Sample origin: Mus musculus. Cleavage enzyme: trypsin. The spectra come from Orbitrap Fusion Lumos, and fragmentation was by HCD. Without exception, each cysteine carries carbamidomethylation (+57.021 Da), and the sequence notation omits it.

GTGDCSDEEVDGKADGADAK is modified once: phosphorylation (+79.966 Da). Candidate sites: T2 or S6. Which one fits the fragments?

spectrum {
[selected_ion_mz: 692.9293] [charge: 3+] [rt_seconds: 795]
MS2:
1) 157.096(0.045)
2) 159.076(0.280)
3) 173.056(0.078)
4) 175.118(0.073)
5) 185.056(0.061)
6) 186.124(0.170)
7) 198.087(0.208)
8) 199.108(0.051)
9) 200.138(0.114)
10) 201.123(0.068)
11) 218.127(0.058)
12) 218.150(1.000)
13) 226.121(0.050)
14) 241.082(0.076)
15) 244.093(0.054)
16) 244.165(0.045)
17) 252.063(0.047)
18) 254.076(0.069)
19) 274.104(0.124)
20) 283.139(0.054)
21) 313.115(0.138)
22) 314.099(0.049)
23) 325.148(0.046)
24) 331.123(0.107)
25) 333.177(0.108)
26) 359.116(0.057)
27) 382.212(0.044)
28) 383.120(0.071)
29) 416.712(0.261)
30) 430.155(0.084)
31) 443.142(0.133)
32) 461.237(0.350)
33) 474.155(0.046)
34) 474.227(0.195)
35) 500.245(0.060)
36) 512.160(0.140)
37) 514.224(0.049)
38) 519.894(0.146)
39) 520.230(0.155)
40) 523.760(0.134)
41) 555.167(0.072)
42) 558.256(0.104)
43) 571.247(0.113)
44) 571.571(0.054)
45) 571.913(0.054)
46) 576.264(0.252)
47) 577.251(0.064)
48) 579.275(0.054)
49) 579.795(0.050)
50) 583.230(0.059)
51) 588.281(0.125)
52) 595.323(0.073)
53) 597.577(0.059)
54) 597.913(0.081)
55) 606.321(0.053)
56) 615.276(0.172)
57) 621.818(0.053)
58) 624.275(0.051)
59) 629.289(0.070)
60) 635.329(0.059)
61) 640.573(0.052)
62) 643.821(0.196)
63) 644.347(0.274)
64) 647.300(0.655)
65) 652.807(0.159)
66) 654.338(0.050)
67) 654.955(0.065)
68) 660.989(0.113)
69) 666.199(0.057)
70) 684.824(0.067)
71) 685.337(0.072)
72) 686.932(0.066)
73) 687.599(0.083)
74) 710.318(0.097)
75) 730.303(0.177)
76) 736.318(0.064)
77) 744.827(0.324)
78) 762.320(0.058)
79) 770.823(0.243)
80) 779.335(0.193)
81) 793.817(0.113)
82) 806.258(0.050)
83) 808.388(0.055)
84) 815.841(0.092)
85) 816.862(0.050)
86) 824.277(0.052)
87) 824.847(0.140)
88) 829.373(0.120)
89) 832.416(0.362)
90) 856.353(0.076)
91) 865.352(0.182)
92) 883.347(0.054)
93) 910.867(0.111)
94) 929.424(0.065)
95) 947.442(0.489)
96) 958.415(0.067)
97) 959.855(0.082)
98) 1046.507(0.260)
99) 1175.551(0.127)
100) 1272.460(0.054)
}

b2 at 159.076, b4 at 331.123 and y15^2+ at 793.817 can be explained by S6 but not by T2. With the modification at S6, the peptide reads GTGDCS(+79.97)DEEVDGKADGADAK.

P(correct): 99%
Peak assignments: 218.150 = y2, 333.177 = y3, 461.237 = y5, 576.264 = y6, 647.300 = y7, 832.416 = y9, 416.712 = y9^2+, 947.442 = y10, 474.227 = y10^2+, 1046.507 = y11, 523.760 = y11^2+, 1175.551 = y12, 588.281 = y12^2+, 652.807 = y13^2+, 710.318 = y14^2+, 793.817 = y15^2+, 959.855 = y18^2+, 159.076 = b2, 331.123 = b4, 200.138 = y2-H2O, 201.123 = y2-NH3, 558.256 = y6-H2O, 629.289 = y7-H2O, 929.424 = y10-H2O, 579.275 = y12-H2O^2+, 744.827 = y15-H3PO4^2+, 824.847 = y16-H3PO4^2+, 910.867 = y18-H3PO4^2+, 198.087 = b3-H2O, 313.115 = b4-H2O, 686.932 = p-H2O^3+, 173.056 = int. GD, 186.124 = int. GK, 244.093 = int. ADG, 274.104 = int. TGD